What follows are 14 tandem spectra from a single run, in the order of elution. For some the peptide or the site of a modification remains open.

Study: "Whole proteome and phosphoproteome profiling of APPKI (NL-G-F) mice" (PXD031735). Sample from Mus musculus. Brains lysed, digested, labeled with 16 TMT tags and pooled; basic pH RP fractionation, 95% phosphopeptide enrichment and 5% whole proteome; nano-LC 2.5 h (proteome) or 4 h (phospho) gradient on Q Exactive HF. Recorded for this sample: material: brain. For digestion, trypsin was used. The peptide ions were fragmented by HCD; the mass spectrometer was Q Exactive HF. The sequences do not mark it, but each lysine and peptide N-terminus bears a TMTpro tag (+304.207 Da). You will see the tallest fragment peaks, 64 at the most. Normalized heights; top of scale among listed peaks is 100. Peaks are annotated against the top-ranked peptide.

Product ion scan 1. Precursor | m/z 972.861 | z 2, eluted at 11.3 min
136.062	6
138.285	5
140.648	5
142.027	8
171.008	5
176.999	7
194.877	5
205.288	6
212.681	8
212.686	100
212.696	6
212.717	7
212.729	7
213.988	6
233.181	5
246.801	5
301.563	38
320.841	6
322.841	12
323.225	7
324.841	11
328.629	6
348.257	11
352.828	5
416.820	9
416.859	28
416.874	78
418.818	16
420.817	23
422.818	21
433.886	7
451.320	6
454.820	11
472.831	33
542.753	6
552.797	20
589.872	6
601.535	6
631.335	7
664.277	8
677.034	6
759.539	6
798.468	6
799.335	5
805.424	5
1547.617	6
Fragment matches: -
Hits: none found

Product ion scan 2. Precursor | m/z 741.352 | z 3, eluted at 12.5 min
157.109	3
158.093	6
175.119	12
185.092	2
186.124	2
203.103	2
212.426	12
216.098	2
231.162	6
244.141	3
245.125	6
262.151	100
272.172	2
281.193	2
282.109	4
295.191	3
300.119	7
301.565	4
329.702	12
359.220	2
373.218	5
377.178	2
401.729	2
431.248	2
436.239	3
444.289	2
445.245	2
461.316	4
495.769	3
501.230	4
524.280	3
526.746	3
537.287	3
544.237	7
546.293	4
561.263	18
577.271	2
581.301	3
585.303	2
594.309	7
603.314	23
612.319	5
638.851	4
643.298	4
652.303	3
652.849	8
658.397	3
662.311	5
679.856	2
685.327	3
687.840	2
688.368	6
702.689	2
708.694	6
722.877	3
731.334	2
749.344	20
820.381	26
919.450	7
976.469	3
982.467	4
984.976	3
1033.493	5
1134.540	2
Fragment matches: y1 +R = 175.119 | y2 +S = 262.151 | y3 +D = 377.178 | y5 +PS = 561.263 | y6 +T = 662.311 | y7 +S = 749.344 | y8 +A = 820.381 | y9 +V = 919.450 | y10 +N = 1033.493 | y11 +T = 1134.540 | b1 +R = 461.316 | b1^2+ = 231.162 | b2^2+ +Q = 295.191 | b9^2+ = 652.303 | y1-H2O = 157.109 | y1-NH3 = 158.093 | y2-H2O = 244.141 | y2-NH3 = 245.125 | y5-NH3 = 544.237 | y7-H2O = 731.334 | b3-H3PO4 = 658.397 | b3-H3PO4^2+ = 329.702 | b4-H3PO4^2+ = 373.218 | b5-H3PO4^2+ = 401.729 | b6-H3PO4^2+ = 445.245 | b7-H3PO4^2+ = 495.769 | b8-H3PO4^2+ = 546.293 | b9-H3PO4^2+ = 603.314 | b9-H2O^2+ = 643.298 | b10-H3PO4^2+ = 652.849 | b11-H3PO4^2+ = 688.368 | parent-H3PO4^3+ = 708.694 | int. PS = 185.092 | int. TT = 203.103 | int. TN = 216.098 | int. PSD-H2O = 282.109 | int. PSD = 300.119
Hits: {"RQS(+79.97)SGSTTNVASTPSDSR": 0.95}
Molecular formula: C78[13C]7H146N27[15N]2O38P

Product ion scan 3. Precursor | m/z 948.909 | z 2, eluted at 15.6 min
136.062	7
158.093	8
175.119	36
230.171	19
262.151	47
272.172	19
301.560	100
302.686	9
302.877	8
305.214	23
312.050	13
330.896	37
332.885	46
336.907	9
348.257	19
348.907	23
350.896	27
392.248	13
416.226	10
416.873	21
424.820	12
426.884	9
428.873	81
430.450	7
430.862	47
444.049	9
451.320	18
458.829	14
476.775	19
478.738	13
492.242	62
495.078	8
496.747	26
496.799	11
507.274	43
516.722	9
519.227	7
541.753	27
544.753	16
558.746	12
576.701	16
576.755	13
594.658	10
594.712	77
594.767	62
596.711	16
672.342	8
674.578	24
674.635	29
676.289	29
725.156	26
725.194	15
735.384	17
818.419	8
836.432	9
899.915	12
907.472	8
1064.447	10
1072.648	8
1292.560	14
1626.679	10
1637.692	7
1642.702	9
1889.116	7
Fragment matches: y1 +R = 175.119 | y2 +S = 262.151 | y4 +TE = 492.242 | b1 +S = 392.248 | b2 +D = 507.274 | b4 +VE = 735.384 | b5 +T = 836.432 | b6 +A = 907.472 | y1-NH3 = 158.093 | y6-H3PO4 = 676.289 | y10-H3PO4 = 1064.447 | y12-H3PO4 = 1292.560 | b5-H2O = 818.419 | parent-H3PO4^2+ = 899.915 | tag ion = 305.214
Hits: {"SDVETATDS(+79.97)DTESR": 0.90, "SDVETAT(+79.97)DSDTESR": 0.05}
The peaks do not settle the modification site.
Molecular formula: C65[13C]7H119N18[15N]2O37P

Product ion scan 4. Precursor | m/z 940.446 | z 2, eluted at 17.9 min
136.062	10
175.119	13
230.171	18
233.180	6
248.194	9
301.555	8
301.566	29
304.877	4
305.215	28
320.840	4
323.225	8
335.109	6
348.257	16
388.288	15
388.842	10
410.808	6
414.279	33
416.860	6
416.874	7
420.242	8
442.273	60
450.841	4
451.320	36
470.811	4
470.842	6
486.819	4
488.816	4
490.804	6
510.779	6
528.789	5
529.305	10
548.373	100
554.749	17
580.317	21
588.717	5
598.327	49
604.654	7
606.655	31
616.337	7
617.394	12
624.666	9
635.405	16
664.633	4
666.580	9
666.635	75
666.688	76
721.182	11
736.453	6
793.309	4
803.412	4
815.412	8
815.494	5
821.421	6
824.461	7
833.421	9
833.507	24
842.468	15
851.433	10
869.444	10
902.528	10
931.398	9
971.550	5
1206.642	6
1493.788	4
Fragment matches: y1 +K = 451.320 | y2 +P = 548.373 | y3 +S = 635.405 | y4 +T = 736.453 | y5 +P = 833.507 | b1 +H = 442.273 | b2 +S = 529.305 | b3 +S = 616.337 | y3-H2O = 617.394 | y5-H2O = 815.494 | y6-H3PO4 = 902.528 | b3-H2O = 598.327 | a1 = 414.279 | tag ion = 305.215
Hits: {"HSSPS(+79.97)S(+79.97)PTSPK": 0.75, "HSS(+79.97)PSS(+79.97)PTSPK": 0.20}
The peaks do not settle the modification site.

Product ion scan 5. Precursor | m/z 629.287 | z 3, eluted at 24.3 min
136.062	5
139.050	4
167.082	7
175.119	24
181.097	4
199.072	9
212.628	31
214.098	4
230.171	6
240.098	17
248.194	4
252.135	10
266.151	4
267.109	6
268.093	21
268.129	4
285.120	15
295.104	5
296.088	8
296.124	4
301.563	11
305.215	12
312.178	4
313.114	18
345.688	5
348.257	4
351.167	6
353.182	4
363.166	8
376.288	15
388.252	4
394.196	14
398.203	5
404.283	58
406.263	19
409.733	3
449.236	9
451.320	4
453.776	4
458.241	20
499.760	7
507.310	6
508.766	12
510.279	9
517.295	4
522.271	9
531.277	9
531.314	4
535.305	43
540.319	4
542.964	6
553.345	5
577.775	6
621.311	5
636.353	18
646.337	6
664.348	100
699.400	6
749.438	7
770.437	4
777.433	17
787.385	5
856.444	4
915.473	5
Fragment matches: -
Hits: unknown

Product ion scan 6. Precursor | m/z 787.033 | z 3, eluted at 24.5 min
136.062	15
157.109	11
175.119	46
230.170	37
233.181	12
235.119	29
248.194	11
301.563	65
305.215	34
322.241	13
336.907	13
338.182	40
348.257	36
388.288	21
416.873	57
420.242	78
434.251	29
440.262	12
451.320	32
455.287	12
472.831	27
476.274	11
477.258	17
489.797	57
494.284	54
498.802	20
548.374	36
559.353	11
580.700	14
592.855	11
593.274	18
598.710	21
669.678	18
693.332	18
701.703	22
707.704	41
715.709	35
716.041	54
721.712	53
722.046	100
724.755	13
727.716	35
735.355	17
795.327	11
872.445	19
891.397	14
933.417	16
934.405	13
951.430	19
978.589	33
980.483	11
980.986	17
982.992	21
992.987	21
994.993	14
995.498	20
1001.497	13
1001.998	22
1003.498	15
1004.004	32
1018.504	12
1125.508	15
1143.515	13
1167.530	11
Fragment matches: y1 +R = 175.119 | y2 +Y = 338.182 | y3 +R = 494.284 | b1 +D = 420.242 | b3^2+ +KG = 455.287 | y1-H2O = 157.109 | y3-H2O = 476.274 | y3-NH3 = 477.258 | y6-H3PO4 = 735.355 | y8-H3PO4 = 951.430 | y10-H3PO4^2+ = 593.274 | b4-H3PO4 = 978.589 | b4-H3PO4^2+ = 489.797 | tag ion = 305.215
Hits: {"DKGS(+79.97)PHSEGS(+79.97)DRYR": 0.75, "DKGS(+79.97)PHS(+79.97)EGSDRYR": 0.20}
The peaks do not settle the modification site.

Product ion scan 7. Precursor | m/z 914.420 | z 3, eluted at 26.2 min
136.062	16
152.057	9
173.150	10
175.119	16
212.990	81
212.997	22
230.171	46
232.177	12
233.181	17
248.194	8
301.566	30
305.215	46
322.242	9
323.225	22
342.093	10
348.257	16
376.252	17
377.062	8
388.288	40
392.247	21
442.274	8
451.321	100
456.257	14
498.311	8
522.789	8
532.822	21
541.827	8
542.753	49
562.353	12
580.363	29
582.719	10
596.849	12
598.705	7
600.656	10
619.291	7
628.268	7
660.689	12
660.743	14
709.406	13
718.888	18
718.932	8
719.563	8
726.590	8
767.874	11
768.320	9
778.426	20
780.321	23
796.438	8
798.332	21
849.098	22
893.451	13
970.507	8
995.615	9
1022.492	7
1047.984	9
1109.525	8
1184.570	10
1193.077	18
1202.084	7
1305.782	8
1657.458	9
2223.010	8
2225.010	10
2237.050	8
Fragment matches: y1 +K = 451.321 | y2 +E = 580.363 | y3 +E = 709.406 | b1 +S = 392.247 | b4 +GKN = 995.615 | b4^2+ = 498.311 | b8^2+ = 767.874 | y2-H2O = 562.353 | y4-H3PO4 = 778.426 | y5-H3PO4 = 893.451 | y6-H3PO4 = 1022.492 | y7-H3PO4 = 1109.525 | b5-H3PO4^2+ = 532.822 | b6-H3PO4^2+ = 596.849 | b8-H3PO4^2+ = 718.888 | tag ion = 305.215
Hits: {"SGKNS(+79.97)QEDSEDS(+79.97)EEK": 0.90, "SGKNS(+79.97)QEDS(+79.97)EDSEEK": 0.10}
The peaks do not settle the modification site.
Molecular formula: C87[13C]21H178N22[15N]6O49P2

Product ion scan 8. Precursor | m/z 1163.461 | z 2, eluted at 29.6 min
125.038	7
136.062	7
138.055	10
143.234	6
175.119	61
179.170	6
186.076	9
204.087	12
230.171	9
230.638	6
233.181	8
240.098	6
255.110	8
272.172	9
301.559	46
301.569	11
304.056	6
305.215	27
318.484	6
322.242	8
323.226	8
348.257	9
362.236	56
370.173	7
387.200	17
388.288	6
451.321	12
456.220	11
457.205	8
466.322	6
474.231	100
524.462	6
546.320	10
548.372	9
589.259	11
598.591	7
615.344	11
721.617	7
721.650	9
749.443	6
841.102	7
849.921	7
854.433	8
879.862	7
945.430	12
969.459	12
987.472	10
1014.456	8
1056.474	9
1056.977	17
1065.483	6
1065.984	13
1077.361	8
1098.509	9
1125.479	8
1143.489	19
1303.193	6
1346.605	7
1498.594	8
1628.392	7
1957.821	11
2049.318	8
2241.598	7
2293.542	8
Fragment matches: y1 +R = 175.119 | y3 +PD = 387.200 | y4 +S = 474.231 | y5 +D = 589.259 | y9 = 945.430 | b1 +G = 362.236 | b3 +PS = 546.320 | y3-NH3 = 370.173 | y4-H2O = 456.220 | y4-NH3 = 457.205 | y10-H3PO4 = 1014.456 | y11-H3PO4 = 1143.489 | b4-H3PO4 = 615.344 | b7-H3PO4 = 987.472 | tag ion = 305.215
Hits: {"GPSS(+79.97)QEDES(+79.97)GGLEDSPDR": 0.95}
Molecular formula: C80[13C]7H139N23[15N]2O45P2

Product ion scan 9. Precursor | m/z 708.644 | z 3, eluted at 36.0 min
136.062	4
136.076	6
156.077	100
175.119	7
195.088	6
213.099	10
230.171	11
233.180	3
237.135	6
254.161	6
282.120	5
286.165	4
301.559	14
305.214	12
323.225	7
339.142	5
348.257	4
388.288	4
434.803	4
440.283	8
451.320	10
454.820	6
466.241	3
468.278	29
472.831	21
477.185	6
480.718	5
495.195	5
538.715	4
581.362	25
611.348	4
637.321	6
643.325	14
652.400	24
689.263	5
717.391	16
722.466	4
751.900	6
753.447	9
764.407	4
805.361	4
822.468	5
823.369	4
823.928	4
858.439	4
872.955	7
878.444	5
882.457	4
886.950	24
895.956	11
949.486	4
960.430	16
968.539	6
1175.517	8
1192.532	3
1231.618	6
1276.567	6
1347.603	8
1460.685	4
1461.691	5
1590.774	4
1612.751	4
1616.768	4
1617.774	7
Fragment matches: y1 +H = 156.077 | y2 +G = 213.099 | b1 +Y = 468.278 | b2 +L = 581.362 | b3 +A = 652.400 | b4 +T = 753.447 | b6 +SQ = 968.539 | b8^2+ +PR = 611.348 | b10^2+ +PD = 717.391 | y2-H2O = 195.088 | y3-H3PO4 = 282.120 | y4-H3PO4 = 339.142 | b5-H2O = 822.468 | b11-H3PO4^2+ = 751.900 | b13-H3PO4^2+ = 823.928 | a1 = 440.283 | int. PR = 254.161 | int. PRPD = 466.241 | Imm-Y = 136.076 | tag ion = 305.214
Hits: {"YLATSQPRPDS(+79.97)SGS(+79.97)GH": 0.80, "YLATSQPRPDSS(+79.97)GS(+79.97)GH": 0.15}
The peaks do not settle the modification site.

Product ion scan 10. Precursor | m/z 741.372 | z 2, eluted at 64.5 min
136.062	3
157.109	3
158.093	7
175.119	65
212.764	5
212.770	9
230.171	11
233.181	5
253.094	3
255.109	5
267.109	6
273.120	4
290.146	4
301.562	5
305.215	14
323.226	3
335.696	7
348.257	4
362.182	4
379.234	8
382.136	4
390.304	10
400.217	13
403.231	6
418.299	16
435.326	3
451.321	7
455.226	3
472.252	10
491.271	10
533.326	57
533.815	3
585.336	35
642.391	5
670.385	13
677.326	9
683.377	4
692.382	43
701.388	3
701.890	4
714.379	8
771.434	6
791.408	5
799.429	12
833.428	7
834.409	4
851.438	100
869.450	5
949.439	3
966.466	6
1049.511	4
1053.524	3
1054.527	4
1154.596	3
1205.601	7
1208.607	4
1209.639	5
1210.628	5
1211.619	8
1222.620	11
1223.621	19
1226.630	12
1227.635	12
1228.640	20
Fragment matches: y1 +R = 175.119 | y2 +D = 290.146 | y3 +L = 403.231 | b1 +L = 418.299 | b2 +D = 533.326 | b3 +H = 670.385 | b4 +E = 799.429 | b4^2+ = 400.217 | y1-H2O = 157.109 | y1-NH3 = 158.093 | y2-NH3 = 273.120 | y4-H3PO4 = 472.252 | y5-H3PO4 = 585.336 | y6-H3PO4 = 714.379 | y7-H3PO4 = 851.438 | y8-H3PO4 = 966.466 | b6-H3PO4^2+ = 491.271 | b8-H3PO4 = 1209.639 | a1 = 390.304 | a3 = 642.391 | a4 = 771.434 | parent-H3PO4^2+ = 692.382 | int. DH = 253.094 | int. HE = 267.109 | int. DHE = 382.136 | tag ion = 305.215
Hits: {"LDHELS(+79.97)LDR": 0.99}
Molecular formula: C54[13C]7H102N15[15N]2O23P

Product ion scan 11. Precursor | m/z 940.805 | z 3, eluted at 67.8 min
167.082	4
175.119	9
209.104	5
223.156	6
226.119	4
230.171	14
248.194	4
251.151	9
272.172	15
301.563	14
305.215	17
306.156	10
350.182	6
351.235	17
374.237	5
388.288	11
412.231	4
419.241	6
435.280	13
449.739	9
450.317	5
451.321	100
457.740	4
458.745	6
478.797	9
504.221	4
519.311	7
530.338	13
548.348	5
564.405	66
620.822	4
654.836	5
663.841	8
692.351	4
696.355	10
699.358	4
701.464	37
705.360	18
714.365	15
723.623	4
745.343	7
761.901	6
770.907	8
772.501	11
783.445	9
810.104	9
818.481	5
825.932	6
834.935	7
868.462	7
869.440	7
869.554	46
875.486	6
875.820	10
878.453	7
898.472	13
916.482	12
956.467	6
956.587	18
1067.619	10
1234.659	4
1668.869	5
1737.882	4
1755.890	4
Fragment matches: y1 +K = 451.321 | y2 +L = 564.405 | y3 +H = 701.464 | y3^2+ = 351.235 | y4 +A = 772.501 | y5 +P = 869.554 | y5^2+ = 435.280 | y6 +S = 956.587 | y6^2+ = 478.797 | b2 +SR = 548.348 | y7-NH3 = 1067.619 | b2-H2O = 530.338 | b6-H3PO4 = 916.482 | b6-H3PO4^2+ = 458.745 | int. AH = 209.104 | int. HL-CO = 223.156 | int. HL = 251.151 | int. PAH = 306.156 | int. PAHL = 419.241 | tag ion = 305.215
Hits: {"SRPSS(+79.97)DLNNS(+79.97)TLQSPAHLK": 0.35, "SRPS(+79.97)SDLNNS(+79.97)TLQSPAHLK": 0.20, "SRPSS(+79.97)DLNNST(+79.97)LQSPAHLK": 0.15, "S(+79.97)RPSSDLNNS(+79.97)TLQSPAHLK": 0.10}
The peaks do not settle the modification site.

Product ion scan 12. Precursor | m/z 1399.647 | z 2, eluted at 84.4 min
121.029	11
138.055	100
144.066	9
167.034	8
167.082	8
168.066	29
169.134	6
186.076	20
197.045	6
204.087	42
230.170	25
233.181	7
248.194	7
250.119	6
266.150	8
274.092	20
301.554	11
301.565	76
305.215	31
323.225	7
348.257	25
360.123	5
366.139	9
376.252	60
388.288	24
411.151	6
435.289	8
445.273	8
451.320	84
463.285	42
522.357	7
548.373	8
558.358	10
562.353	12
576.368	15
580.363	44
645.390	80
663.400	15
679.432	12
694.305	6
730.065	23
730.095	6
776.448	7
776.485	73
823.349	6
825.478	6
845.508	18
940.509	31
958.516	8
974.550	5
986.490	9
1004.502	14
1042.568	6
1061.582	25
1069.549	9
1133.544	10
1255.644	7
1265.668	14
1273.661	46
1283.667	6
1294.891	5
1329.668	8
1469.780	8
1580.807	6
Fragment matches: y1 +K = 451.320 | y2 +E = 580.363 | y3 +V = 679.432 | y4 +P = 776.485 | b1 +A = 376.252 | b2 +S = 463.285 | b3 +L = 576.368 | y2-H2O = 562.353 | y5-H3PO4 = 845.508 | y6-H3PO4 = 974.550 | y7-H3PO4 = 1061.582 | y9-H3PO4 = 1273.661 | y11-H3PO4 = 1469.780 | b2-H2O = 445.273 | b3-H2O = 558.358 | b4-H3PO4 = 645.390 | b7-H3PO4 = 1004.502 | b8-H3PO4 = 1133.544 | b10-H3PO4 = 1329.668 | a1 = 348.257 | a2 = 435.289 | a3 = 548.373 | int. PM(+15.99)D = 360.123 | tag ion = 305.215
Hits: {"ASLS(+79.97)PM(+15.99)DEPVPDSES(+79.97)PVEK": 0.98}
Molecular formula: C101[13C]14H188N22[15N]4O47P2S

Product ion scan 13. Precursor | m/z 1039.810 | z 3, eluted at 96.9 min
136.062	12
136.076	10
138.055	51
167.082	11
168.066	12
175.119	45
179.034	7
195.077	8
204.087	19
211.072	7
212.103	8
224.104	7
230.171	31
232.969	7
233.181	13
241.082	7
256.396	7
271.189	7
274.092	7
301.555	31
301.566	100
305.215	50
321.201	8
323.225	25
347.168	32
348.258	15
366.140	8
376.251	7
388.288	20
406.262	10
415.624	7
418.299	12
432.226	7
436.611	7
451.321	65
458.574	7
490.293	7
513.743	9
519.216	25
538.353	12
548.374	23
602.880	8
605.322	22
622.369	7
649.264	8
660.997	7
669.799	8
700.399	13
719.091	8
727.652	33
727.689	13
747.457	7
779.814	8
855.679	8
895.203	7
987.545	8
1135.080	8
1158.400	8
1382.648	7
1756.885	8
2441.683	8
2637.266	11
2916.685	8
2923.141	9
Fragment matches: -
Hits: no peptide assigned

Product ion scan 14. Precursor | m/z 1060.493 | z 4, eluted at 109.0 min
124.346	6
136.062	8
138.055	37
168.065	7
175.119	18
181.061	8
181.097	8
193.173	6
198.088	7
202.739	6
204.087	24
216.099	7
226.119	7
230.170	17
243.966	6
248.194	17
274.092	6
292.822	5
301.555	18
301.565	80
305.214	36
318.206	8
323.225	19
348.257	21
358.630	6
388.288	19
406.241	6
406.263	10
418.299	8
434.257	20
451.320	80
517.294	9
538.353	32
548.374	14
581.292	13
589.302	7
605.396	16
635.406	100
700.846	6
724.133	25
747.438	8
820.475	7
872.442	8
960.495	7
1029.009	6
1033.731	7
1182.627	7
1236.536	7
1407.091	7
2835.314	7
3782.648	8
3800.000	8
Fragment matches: -
Hits: not identified